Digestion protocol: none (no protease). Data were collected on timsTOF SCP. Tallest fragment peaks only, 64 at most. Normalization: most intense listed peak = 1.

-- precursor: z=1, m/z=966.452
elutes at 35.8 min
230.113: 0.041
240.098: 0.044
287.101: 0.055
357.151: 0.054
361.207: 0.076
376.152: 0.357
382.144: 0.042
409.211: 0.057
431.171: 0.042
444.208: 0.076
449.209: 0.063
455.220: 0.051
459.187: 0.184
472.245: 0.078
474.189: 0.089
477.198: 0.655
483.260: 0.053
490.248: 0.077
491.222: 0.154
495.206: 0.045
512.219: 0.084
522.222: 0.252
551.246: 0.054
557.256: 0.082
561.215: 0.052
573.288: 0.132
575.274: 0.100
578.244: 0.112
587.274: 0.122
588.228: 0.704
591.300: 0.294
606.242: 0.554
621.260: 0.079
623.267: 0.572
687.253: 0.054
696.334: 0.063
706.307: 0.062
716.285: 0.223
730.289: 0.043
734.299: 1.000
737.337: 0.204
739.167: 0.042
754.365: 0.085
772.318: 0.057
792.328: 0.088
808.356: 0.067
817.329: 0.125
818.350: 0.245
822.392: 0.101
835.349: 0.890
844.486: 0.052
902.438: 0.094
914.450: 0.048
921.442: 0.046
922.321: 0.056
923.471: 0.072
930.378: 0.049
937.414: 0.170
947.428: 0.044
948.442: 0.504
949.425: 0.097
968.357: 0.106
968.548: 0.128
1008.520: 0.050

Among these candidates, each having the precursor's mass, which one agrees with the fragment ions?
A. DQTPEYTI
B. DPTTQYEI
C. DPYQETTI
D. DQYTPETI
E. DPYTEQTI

Option: E; peptide: DPYTEQTI. The number of matched b and y ions is 2 for A, 3 for B, 5 for C, 2 for D and 9 for E.

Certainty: firm
Fragment annotation: 230.113 [int QT], 361.207 [y3], 376.152 [b3], 449.209 [a4], 459.187 [b4-H2O], 472.245 [y4-H2O], 477.198 [b4], 490.248 [y4], 491.222 [int PYTE], 522.222 [int YTEQ], 573.288 [y5-H2O], 578.244 [a5], 588.228 [b5-H2O], 591.300 [y5], 606.242 [b5], 706.307 [a6], 716.285 [b6-H2O], 734.299 [b6], 737.337 [y6-NH3], 754.365 [y6], 817.329 [b7-H2O], 835.349 [b7], 948.442 [prec-H2O], 949.425 [prec-NH3]